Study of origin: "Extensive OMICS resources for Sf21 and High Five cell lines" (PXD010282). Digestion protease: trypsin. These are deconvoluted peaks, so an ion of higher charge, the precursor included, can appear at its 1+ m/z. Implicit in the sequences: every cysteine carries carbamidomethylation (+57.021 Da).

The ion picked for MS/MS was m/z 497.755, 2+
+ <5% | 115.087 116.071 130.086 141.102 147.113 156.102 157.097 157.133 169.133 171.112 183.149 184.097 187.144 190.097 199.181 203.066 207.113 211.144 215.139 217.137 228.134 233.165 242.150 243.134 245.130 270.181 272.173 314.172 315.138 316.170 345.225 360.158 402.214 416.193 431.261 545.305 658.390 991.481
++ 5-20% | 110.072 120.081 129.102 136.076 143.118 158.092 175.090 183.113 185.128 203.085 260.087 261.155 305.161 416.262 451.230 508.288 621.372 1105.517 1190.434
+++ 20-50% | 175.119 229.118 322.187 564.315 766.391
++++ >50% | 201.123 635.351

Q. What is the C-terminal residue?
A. Arginine, symbol R.

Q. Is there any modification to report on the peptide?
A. None to report.

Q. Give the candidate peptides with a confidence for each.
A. DLMALEFR 99%

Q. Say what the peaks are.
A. 120.081 is immonium F | 157.133 is AL-CO internal | 158.092 is y1-NH3 | 175.090 is MA-CO internal | 175.119 is y1 | 185.128 is AL internal | 201.123 is a2 | 203.085 is MA internal | 215.139 is LE-CO internal | 217.137 is LM-CO internal | 229.118 is b2 | 243.134 is LE internal | 245.130 is LM internal | 305.161 is y2-NH3 | 314.172 is ALE internal | 316.170 is LMA internal | 322.187 is y2 | 360.158 is b3 | 451.230 is y3 | 564.315 is y4 | 635.351 is y5 | 766.391 is y6

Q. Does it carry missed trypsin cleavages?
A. None.